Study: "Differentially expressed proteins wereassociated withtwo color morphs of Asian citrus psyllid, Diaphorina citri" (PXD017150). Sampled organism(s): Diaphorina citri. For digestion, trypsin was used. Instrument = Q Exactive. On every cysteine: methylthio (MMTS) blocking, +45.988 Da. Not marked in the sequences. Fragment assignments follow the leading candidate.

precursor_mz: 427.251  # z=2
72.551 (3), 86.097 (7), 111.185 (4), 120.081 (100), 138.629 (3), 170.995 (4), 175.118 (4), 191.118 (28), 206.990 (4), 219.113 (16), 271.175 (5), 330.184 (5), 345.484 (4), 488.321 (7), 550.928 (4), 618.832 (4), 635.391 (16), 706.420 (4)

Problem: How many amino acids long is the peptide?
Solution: Residue count: 7.

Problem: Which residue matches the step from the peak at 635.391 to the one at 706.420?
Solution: The step is 71.029; alanine (A) has residue mass 71.037 and matches it.

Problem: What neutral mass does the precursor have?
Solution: Evaluating 2 × (m/z − 1.00728) gives 852.487 Da.

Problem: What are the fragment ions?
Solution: y1 at 175.118 | y4 at 488.321 | y5 at 635.391 | y6 at 706.420 | b2 at 219.113 | y2-NH3 at 271.175 | a2 at 191.118 | Imm-L/I at 86.097 | Imm-F at 120.081

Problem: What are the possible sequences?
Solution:
1) FAFSLIR [confident]

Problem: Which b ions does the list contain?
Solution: b2.

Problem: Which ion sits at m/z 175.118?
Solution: m/z 175.118 corresponds to y1, i.e. the last residue (R), charge 1+.